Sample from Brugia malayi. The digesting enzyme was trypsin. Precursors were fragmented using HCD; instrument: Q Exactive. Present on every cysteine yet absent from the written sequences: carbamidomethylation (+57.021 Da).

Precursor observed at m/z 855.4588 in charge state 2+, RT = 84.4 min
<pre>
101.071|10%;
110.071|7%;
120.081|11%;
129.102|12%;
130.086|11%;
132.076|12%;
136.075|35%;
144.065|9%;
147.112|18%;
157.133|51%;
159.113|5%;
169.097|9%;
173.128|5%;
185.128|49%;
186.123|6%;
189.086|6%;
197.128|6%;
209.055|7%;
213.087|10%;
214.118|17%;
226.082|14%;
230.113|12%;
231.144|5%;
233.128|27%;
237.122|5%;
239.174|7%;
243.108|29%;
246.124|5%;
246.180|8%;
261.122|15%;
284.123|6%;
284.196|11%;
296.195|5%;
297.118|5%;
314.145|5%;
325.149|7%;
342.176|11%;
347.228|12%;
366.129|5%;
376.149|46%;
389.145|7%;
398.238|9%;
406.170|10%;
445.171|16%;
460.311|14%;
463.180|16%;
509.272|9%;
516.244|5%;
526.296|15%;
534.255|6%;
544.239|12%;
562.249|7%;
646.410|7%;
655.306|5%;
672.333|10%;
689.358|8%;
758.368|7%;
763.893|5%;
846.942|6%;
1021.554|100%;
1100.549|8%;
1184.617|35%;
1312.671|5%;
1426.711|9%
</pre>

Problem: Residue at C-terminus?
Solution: Lysine (K)

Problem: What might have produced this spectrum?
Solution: ALVNQYPYDSVLTVK (prob. 99%)

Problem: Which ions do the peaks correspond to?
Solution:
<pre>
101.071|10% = Q immonium;
110.071|7% = unknown;
120.081|11% = unknown;
129.102|12% = y1-18;
130.086|11% = y1-17;
132.076|12% = unknown;
136.075|35% = Y immonium;
144.065|9% = unknown;
147.112|18% = y1;
157.133|51% = a2;
159.113|5% = unknown;
169.097|9% = unknown;
173.128|5% = unknown;
185.128|49% = b2;
186.123|6% = internal VN-28;
189.086|6% = unknown;
197.128|6% = unknown;
209.055|7% = unknown;
213.087|10% = unknown;
214.118|17% = internal VN;
226.082|14% = unknown;
230.113|12% = unknown;
231.144|5% = unknown;
233.128|27% = internal YP-28;
237.122|5% = unknown;
239.174|7% = unknown;
243.108|29% = internal NQ;
246.124|5% = unknown;
246.180|8% = y2;
261.122|15% = internal YP;
284.123|6% = unknown;
284.196|11% = b3;
296.195|5% = unknown;
297.118|5% = unknown;
314.145|5% = unknown;
325.149|7% = unknown;
342.176|11% = internal VNQ;
347.228|12% = y3;
366.129|5% = internal YDS;
376.149|46% = internal PYD;
389.145|7% = unknown;
398.238|9% = b4;
406.170|10% = internal NQY;
445.171|16% = unknown;
460.311|14% = y4;
463.180|16% = internal PYDS;
509.272|9% = b5-17;
516.244|5% = unknown;
526.296|15% = b5;
534.255|6% = unknown;
544.239|12% = unknown;
562.249|7% = internal PYDSV;
646.410|7% = y6;
655.306|5% = unknown;
672.333|10% = b6-17;
689.358|8% = b6;
758.368|7% = unknown;
763.893|5% = unknown;
846.942|6% = p-17(2+);
1021.554|100% = y9;
1100.549|8% = unknown;
1184.617|35% = y10;
1312.671|5% = y11;
1426.711|9% = y12
</pre>